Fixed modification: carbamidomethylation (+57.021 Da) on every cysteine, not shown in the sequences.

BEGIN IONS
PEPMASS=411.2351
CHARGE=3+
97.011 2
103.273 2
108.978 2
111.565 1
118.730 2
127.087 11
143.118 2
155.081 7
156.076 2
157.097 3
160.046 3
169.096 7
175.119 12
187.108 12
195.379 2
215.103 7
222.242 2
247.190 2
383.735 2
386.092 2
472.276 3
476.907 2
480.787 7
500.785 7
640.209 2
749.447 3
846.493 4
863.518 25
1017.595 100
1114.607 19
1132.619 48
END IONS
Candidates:
1. VDGPPPRPQLR (0.99)
Modifications: none; Formula: C54H90N18O15; Calculated monoisotopic mass: 1230.6833 Da; Explained intensity: 88%; Backbone bonds with an ion: 6 of 10; Taxon: Homo sapiens; Residues the ladder does not order: P6-L10
Fragment annotation: internal GP-28 127.087, internal GP 155.081, y1 175.119, a2 187.108, b2 215.103, y6^2+ 383.735, y8-17^2+ 472.276, y8^2+ 480.787, y9-17^2+ 500.785, y6-17 749.447, y7-17 846.493, y7 863.518, y9 1017.595, y10-18 1114.607, y10 1132.619

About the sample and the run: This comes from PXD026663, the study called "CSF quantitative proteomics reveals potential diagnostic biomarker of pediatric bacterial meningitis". Taxon: Homo sapiens. Conditions of this sample: material: cerebrospinal fluid. The peptides result from digestion with trypsin. Mass spectrometer: Q Exactive. Processing: isotope clusters collapsed and converted to charge 1; other peaks left as measured.